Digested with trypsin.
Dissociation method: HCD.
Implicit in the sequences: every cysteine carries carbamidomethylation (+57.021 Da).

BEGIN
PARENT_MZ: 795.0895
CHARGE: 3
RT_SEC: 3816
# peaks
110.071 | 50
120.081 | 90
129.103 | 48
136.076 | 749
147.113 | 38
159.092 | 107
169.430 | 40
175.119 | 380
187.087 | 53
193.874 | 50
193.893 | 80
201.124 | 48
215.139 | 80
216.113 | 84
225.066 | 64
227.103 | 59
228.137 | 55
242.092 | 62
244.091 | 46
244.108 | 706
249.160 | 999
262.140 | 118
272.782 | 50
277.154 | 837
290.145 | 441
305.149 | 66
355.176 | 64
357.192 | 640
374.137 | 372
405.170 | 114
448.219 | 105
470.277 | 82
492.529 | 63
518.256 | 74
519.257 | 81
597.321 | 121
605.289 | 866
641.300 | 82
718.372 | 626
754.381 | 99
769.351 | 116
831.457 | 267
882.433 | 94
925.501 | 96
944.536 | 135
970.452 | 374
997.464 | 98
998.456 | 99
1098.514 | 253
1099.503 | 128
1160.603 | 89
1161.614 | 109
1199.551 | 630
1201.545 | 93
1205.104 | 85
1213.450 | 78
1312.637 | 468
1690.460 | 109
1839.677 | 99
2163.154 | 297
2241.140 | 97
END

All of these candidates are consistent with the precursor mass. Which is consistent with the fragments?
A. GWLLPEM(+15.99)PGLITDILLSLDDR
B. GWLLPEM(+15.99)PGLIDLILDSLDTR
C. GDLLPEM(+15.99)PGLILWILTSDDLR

A fits best. Count of matched b and y ions: 12 for A, 6 for B and 3 for C.

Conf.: high, 99%
Peak labels:
159.092,immonium W
175.119,y1
216.113,a2
244.108,b2
290.145,y2
357.192,b3
374.137,int PEM(+15.99)
405.170,y3
470.277,b4
518.256,y4
597.321,int PGLITD
605.289,y5
641.300,int PEM(+15.99)PGL
718.372,y6
831.457,y7
944.536,y8
1160.603,y10
1161.614,y10 M+1